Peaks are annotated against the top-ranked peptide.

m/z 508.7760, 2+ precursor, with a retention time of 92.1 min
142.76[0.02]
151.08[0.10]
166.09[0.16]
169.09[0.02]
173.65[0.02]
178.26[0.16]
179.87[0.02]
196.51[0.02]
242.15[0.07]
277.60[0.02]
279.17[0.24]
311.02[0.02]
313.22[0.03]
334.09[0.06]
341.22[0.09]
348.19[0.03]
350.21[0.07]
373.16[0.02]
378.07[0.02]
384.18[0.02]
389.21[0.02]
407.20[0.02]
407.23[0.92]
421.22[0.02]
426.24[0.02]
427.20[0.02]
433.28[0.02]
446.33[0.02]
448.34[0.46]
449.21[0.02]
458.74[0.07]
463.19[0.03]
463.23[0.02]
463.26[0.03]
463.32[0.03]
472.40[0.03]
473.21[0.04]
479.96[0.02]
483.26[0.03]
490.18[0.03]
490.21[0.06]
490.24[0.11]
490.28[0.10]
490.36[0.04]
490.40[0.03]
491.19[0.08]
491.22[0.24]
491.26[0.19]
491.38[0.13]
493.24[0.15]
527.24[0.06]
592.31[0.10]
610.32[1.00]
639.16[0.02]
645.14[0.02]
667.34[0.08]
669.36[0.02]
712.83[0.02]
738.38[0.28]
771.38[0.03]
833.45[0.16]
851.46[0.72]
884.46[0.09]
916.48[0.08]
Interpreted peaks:
| m/z | ion |
|---|---|
| 166.09 | y(1) +F |
| 279.17 | y(2) +L |
| 350.21 | y(3) +A |
| 407.23 | y(4) +G |
| 669.36 | y(6) +YV |
| 348.19 | b(3) +VFT |
| 610.32 | b(5) +YV |
| 667.34 | b(6) +G |
| 738.38 | b(7) +A |
| 851.46 | b(8) +L |
| 389.21 | y(4)-H2O |
| 493.24 | b(4)-H2O |
| 592.31 | b(5)-H2O |
| 833.45 | b(8)-H2O |
| 242.15 | int GAL |
| 341.22 | int VGAL |
Possible peptides:
* VFTYVGALF	99%
Formula: C52H73N9O12
Theoretical neutral mass: 1015.5379 Da
Intensity explained: 60%
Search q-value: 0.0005
Precursor neutral mass: 1015.537 Da

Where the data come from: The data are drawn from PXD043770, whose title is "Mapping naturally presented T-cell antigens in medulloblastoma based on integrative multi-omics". The sample is from Homo sapiens. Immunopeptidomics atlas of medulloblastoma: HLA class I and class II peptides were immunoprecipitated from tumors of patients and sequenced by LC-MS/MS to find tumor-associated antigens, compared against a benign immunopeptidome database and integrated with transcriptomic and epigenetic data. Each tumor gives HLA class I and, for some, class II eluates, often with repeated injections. Was there a digestion step? No, the peptides were measured without protease treatment. Instrument used: Orbitrap Fusion Lumos. Fragmentation used: CID.